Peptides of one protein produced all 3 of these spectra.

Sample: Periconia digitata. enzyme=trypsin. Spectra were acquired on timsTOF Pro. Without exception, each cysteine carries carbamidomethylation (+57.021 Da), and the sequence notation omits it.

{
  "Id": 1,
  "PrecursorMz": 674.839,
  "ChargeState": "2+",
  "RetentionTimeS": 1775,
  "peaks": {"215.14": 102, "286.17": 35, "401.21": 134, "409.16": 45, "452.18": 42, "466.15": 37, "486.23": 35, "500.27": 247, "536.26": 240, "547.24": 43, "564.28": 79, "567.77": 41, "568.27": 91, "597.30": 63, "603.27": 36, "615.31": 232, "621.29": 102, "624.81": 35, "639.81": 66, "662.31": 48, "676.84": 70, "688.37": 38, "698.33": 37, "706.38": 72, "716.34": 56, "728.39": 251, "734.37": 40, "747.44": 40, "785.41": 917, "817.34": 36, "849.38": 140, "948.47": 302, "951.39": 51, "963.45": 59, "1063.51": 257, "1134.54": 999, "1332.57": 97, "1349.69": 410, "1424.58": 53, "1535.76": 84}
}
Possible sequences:
#1 TLADYGLDVEPR	99%
Interpreted peaks: b2 (215.14), b3 (286.17), y3 (401.21), y4 (500.27), y10(2+) (567.77), y5-H2O (597.30), b6-H2O (603.27), y5 (615.31), b6 (621.29), a7 (706.38), y6 (728.39), b7 (734.37), y7 (785.41), b8 (849.38), b9 (948.47), y9 (1063.51), y10 (1134.54)

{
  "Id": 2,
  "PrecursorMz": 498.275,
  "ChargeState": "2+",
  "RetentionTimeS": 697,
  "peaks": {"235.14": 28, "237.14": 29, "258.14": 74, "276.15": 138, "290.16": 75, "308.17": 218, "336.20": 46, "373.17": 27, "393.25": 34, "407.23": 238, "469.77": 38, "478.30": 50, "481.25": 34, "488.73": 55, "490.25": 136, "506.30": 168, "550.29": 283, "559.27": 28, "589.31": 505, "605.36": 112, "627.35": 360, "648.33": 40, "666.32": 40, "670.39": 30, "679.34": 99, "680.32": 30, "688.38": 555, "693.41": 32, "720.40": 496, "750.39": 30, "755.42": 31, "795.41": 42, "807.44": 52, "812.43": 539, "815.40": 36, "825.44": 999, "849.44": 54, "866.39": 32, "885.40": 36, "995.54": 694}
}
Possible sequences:
#1 GIHVVVDEK	99%
Interpreted peaks: y2-H2O (258.14), y2 (276.15), b3-H2O (290.16), b3 (308.17), int HVV (336.20), y3-H2O (373.17), b4 (407.23), y8(2+) (469.77), y4 (490.25), b5 (506.30), y5 (589.31), b6 (605.36), y6 (688.38), b7 (720.40), y7-H2O (807.44), y7 (825.44), b8 (849.44), p (995.54)

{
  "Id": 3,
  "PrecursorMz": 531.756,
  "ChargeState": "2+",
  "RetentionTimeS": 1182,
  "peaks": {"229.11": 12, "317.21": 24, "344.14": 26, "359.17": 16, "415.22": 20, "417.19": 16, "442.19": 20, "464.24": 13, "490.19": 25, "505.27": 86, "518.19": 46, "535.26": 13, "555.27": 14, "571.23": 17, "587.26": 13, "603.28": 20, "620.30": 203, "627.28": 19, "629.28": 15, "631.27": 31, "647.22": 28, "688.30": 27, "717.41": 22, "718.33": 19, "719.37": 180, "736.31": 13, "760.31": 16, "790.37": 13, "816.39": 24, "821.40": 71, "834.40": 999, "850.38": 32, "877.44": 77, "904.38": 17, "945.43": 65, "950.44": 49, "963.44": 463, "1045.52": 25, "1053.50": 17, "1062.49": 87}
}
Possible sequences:
#1 VEDVDGMIGK	99%
Interpreted peaks: b2 (229.11), y3 (317.21), b3 (344.14), y5 (505.27), y6-NH3 (603.28), y6 (620.30), y7 (719.37), y8-H2O (816.39), y8 (834.40), y9-H2O (945.43), y9 (963.44)

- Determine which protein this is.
  Probable electron transfer flavoprotein subunit beta (PDIGIT_LOCUS10051, A0A9W4UJ60).

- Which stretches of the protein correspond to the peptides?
  GIHVVVDEK (87-95), TLADYGLDVEPR (210-221), VEDVDGMIGK (239-248).

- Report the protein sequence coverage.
  Covered: 31 of 255 residues = 12%.